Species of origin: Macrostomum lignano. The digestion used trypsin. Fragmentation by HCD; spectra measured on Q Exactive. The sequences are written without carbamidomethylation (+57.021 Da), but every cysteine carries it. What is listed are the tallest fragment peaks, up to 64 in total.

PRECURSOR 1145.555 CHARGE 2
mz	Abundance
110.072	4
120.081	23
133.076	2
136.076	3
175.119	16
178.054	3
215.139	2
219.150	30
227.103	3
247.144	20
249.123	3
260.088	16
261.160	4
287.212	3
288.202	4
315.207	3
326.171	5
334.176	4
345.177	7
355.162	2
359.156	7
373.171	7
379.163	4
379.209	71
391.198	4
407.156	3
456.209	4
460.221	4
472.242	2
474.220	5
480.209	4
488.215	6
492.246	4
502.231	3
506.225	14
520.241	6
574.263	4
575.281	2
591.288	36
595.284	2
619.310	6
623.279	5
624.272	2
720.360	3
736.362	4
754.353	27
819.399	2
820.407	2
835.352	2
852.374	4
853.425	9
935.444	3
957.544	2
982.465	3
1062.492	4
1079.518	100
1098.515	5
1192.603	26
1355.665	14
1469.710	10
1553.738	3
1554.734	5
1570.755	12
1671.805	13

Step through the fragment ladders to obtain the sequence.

The precursor sits at m/z 1145.555 with charge 2+, so the neutral mass is 2289.095 Da.

y ladder from the C-terminus, baseline water + proton = 19.018:
y1 175.119: +156.101 = R
y3 379.209: +204.090 = perhaps F + G (order unknown)
y5 591.288: +212.079 = perhaps D + P (order unknown)
y6 754.353: +163.065 = Y
y7 853.425: +99.072 = V
y8 982.465: +129.040 = E
y9 1079.518: +97.053 = P
y10 1192.603: +113.085 = L/I
y11 1355.665: +163.062 = Y
y12 1469.710: +114.045 = N
y13 1570.755: +101.045 = T
y14 1671.805: +101.050 = T
From the final y ion to the full peptide (MH+): 618.30 = residues not identified by this step

b ladder as read from the N-terminus, with a proton (1.007) as the base:
b2 247.144: +246.137 = perhaps F + V (order unknown)
b3 334.176: +87.032 = S
b4 391.198: +57.022 = G
b5 506.225: +115.027 = D
b6 619.310: +113.085 = L/I
b7 720.360: +101.050 = T
b9 935.444: +215.084 = perhaps N + T, or Q + S (order unknown)
b10 1098.515: +163.071 = Y

The steps fix <gap 246.137>SGDLTTNYLPEVY<gap 212.079><gap 204.090>R, where a mass stands for residues that they leave open. I and L are not distinguished.

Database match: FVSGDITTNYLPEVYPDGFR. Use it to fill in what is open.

246.137: FV, 246.137 by calculation
212.079: PD, 212.080 by calculation
204.090: GF, 204.090 by calculation
Its calculated mass is 2289.095 Da, and the precursor gives 2289.095.

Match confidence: secure
Assigned peaks:
Imm-F 120.081
Imm-Y 136.076
y1 175.119
internal IT 215.139
a2 219.150
internal PE 227.103
b2 247.144
internal SGD 260.088
internal PEV 326.171
b3 334.176
internal VSGD 359.156
internal SGDI 373.171
internal TNY 379.163
y3 379.209
b4 391.198
internal TTNY 480.209
b5-H2O 488.215
internal TNYL 492.246
b5 506.225
y5-NH3 574.263
y5 591.288
b6 619.310
b7 720.360
y6 754.353
y7 853.425
b9 935.444
y8 982.465
y9-NH3 1062.492
y9 1079.518
b10 1098.515
y10 1192.603
y11 1355.665
y12 1469.710
y13-NH3 1553.738
y13-NH3 13C 1554.734
y13 1570.755
y14 1671.805